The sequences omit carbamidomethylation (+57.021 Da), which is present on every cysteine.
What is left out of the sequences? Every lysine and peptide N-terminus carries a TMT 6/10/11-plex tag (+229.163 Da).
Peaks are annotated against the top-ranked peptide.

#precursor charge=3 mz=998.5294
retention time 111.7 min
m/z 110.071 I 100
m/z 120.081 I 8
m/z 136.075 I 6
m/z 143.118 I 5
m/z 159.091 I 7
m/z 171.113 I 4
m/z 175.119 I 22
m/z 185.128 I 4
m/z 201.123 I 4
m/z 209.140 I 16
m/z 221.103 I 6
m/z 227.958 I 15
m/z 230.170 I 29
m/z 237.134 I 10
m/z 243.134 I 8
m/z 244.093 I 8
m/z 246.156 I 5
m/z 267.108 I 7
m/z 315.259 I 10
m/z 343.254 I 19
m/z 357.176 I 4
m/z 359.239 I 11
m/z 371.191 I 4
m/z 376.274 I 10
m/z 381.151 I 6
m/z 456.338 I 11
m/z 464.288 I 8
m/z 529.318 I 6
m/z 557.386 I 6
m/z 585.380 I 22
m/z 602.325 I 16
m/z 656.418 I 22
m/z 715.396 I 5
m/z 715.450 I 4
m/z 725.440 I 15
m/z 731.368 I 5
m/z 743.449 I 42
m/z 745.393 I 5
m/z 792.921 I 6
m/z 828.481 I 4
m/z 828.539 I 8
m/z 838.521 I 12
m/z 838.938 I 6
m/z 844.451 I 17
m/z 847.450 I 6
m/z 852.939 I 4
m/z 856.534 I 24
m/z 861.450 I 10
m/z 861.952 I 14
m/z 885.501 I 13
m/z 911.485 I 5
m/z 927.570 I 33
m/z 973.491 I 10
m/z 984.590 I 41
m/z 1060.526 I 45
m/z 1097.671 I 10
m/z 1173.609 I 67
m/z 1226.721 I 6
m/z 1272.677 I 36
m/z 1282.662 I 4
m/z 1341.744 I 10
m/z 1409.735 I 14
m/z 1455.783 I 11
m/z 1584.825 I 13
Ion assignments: 175.119 [y1], 246.156 [y2], 359.239 [y3], 602.325 [y5], 731.368 [y6], 844.451 [y7], 973.491 [y8], 1060.526 [y9], 1173.609 [y10], 1272.677 [y11], 1409.735 [y12], 343.254 [b1], 456.338 [b2], 585.380 [b3], 656.418 [b4], 743.449 [b5], 856.534 [b6], 927.570 [b7], 984.590 [b8], 1097.671 [b9], 1226.721 [b10], 1341.744 [b11], 1455.783 [b12], 1584.825 [b13], 861.450 [b14^2], 725.440 [b5-H2O], 838.521 [b6-H2O], 852.939 [b14-NH3^2], 315.259 [a1], 557.386 [a3], 715.450 [a5], 828.539 [a6], 143.118 [internal GL-CO], 171.113 [internal GL], 185.128 [internal LA], 201.123 [internal SL], 209.140 [internal HV-CO], 237.134 [internal HV], 243.134 [internal LE], 244.093 [internal NE], 267.108 [internal EH], 357.176 [internal LEN], 371.191 [internal AGLE], 381.151 [internal NEH], 110.071 [imm(H)], 230.170 [tag ion], 861.952 [b14^2+i]
Top hit: LLEASLAGLEDNEHVISELENELAR, probability 99%
Mods: only the fixed ones; From protein: Short stop, isoform H (shot, A1Z9J3); Species: Drosophila melanogaster; Observed mass: 2992.566 Da; Order not shown by the fragments: N21-E22

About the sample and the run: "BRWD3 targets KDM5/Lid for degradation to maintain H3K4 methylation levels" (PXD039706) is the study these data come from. The biological source of the sample is Drosophila melanogaster. Recorded for this sample: material: embryos; time: 18-24 h after egg laying; extract: anti-HA immunoprecipitation; mixed conditions: BRWD3-HA IP and Oregon-R control IP, 3 replicates each. Digestion of the proteins employed trypsin. The mass spectrometer used was Orbitrap Fusion, with HCD as the fragmentation method.